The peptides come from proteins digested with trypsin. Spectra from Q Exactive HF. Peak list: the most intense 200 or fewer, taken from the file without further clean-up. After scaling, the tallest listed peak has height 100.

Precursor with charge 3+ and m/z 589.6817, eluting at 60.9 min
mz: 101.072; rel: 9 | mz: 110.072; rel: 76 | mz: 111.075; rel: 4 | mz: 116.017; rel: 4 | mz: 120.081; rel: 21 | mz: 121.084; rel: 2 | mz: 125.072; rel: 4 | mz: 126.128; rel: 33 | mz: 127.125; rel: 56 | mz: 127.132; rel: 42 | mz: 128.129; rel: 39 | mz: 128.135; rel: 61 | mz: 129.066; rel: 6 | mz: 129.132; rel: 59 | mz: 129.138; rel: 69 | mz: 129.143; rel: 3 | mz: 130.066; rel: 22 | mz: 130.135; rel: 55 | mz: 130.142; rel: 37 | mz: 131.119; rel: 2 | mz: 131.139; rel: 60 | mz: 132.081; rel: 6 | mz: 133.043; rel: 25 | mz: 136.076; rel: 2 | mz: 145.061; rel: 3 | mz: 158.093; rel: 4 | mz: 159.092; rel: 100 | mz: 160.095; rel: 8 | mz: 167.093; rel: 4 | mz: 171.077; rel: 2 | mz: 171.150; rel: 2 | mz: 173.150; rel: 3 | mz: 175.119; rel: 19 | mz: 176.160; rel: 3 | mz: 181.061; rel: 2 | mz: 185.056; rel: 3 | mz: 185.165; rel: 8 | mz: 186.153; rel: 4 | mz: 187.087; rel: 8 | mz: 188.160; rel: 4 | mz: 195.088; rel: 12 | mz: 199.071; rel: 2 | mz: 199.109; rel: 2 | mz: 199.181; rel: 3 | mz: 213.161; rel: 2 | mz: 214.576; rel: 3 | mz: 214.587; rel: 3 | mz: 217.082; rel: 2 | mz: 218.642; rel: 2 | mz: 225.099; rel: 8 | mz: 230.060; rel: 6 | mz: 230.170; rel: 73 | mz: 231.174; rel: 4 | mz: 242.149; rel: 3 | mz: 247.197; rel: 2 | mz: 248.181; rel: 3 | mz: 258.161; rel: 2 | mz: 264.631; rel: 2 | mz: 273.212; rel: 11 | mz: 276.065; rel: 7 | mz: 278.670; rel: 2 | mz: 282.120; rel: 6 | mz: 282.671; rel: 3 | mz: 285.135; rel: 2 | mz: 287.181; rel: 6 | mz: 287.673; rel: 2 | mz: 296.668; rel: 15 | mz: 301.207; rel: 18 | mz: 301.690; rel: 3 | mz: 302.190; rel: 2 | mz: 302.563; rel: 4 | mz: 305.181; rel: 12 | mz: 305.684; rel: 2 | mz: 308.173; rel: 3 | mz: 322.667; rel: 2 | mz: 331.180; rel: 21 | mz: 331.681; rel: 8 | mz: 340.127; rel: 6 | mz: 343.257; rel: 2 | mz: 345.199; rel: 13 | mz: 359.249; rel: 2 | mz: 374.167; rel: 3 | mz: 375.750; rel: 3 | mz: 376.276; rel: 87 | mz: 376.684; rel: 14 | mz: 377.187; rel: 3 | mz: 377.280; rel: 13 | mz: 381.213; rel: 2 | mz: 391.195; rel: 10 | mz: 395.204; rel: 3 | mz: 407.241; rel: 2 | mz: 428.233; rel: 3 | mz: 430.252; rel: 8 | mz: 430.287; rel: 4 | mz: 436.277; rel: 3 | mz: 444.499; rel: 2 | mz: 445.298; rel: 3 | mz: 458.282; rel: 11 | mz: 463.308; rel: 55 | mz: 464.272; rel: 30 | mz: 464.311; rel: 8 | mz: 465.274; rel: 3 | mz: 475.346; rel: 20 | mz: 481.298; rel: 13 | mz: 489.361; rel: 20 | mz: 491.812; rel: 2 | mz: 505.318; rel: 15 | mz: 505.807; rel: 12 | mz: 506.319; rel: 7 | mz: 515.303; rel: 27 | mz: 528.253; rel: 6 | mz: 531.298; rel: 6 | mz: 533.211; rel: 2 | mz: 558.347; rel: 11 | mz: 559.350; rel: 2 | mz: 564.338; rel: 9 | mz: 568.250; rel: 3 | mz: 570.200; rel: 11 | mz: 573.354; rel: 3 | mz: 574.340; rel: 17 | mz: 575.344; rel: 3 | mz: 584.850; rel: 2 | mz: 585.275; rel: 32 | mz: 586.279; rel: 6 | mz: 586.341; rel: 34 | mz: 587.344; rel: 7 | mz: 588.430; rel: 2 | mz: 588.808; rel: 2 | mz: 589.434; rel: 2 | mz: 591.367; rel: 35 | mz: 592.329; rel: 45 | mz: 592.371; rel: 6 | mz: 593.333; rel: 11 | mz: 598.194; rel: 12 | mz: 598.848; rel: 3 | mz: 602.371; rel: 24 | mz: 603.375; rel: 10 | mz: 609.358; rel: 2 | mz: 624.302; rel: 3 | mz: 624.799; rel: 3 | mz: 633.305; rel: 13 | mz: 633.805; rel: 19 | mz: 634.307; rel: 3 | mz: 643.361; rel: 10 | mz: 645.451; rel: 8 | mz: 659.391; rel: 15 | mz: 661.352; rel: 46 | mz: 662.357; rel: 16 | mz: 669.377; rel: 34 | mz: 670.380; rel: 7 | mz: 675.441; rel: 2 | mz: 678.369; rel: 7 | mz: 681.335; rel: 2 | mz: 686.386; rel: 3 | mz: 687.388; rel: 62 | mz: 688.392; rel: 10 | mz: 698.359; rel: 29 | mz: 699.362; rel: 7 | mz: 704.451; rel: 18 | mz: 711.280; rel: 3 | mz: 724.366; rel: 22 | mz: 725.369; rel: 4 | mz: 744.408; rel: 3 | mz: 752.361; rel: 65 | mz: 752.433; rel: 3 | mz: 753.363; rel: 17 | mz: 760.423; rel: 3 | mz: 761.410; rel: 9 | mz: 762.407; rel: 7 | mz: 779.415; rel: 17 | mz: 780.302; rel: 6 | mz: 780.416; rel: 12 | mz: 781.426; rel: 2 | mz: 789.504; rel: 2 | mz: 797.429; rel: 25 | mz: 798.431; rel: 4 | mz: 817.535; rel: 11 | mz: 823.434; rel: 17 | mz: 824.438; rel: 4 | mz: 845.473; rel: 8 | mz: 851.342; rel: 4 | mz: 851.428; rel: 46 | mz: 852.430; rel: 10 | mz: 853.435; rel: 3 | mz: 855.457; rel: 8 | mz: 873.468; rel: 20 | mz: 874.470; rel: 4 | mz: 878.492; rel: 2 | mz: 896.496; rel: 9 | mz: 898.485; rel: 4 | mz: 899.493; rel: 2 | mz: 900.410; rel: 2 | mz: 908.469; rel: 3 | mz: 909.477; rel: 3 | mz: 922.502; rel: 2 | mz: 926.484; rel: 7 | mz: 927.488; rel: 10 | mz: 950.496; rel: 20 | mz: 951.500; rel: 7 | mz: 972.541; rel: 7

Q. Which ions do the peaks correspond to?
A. 376.276 -> y_1 +K(tmt), 463.308 -> y_2 +S, 591.367 -> y_3 +Q, 704.451 -> y_4 +L, 817.535 -> y_5 +L, 301.207 -> b_1 +(tmt)-A, 464.272 -> b_2 +Y, 592.329 -> b_3 +Q, 752.361 -> b_4 +C(cam), 851.428 -> b_5 +V, 950.496 -> b_6 +V, 359.249 -> y_1-NH3, 445.298 -> y_2-H2O, 573.354 -> y_3-H2O, 574.340 -> y_3-NH3, 287.181 -> y_3-H2O²⁺, 287.673 -> y_3-NH3²⁺, 273.212 -> a_1, 436.277 -> a_2, 564.338 -> a_3, 724.366 -> a_4, 823.434 -> a_5, 922.502 -> a_6, 101.072 -> Imm-Q, 133.043 -> Imm-C(cam), 136.076 -> Imm-Y, 230.170 -> intact tag, 126.128 -> tag reporter, 127.125 -> tag reporter, 127.132 -> tag reporter, 128.129 -> tag reporter, 128.135 -> tag reporter, 129.132 -> tag reporter, 129.138 -> tag reporter, 129.143 -> tag reporter, 130.135 -> tag reporter, 130.142 -> tag reporter, 131.139 -> tag reporter, 231.174 -> intact tag 13C, 377.280 -> y_1 13C, 464.311 -> y_2 13C, 465.274 -> b_2 13C, 575.344 -> y_3-NH3 13C, 592.371 -> y_3 13C, 593.333 -> b_3 13C, 725.369 -> a_4 13C, 753.363 -> b_4 13C, 824.438 -> a_5 13C, 852.430 -> b_5 13C, 853.435 -> b_5 13C2, 951.500 -> b_6 13C

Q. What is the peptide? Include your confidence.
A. (tmt)-AYQC(cam)VVLLQSK(tmt)
Match probability: 0.99

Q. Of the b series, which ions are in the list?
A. b1, b2, b3, b4, b5 and b6.

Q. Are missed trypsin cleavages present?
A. Zero.